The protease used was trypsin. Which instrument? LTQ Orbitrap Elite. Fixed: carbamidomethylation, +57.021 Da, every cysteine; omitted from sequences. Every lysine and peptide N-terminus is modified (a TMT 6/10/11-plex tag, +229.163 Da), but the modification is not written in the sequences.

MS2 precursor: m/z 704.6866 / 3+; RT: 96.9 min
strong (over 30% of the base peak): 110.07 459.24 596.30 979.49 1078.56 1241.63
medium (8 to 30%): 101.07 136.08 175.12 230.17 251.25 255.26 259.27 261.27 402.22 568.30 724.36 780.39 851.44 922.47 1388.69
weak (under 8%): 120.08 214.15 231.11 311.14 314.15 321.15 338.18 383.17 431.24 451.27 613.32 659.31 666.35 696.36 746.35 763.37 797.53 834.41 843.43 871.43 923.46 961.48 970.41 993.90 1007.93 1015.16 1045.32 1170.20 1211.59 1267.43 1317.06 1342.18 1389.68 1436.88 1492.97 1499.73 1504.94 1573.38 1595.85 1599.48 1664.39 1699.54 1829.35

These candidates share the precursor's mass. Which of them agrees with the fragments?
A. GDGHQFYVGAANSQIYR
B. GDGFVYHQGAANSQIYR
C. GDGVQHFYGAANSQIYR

Choose A, GDGHQFYVGAANSQIYR.

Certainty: confident, 99%
Explained peaks: 175.12: y1 +R, 338.18: y2 +Y, 451.27: y3 +I, 666.35: y5 +SQ, 780.39: y6 +N, 851.44: y7 +A, 922.47: y8 +A, 979.49: y9 +G, 1078.56: y10 +V, 1241.63: y11 +Y, 1388.69: y12 +F, 402.22: b2 +GD, 459.24: b3 +G, 596.30: b4 +H, 724.36: b5 +Q, 871.43: b6 +F, 321.15: y2-NH3, 763.37: y6-NH3, 834.41: y7-NH3, 961.48: y9-H2O, 1499.73: y13-NH3, 431.24: a3, 568.30: a4, 696.36: a5, 843.43: a6, 311.14: FY internal, 314.15: GAAN internal, 101.07: imm Q, 110.07: imm H, 120.08: imm F, 136.08: imm Y, 230.17: intact tag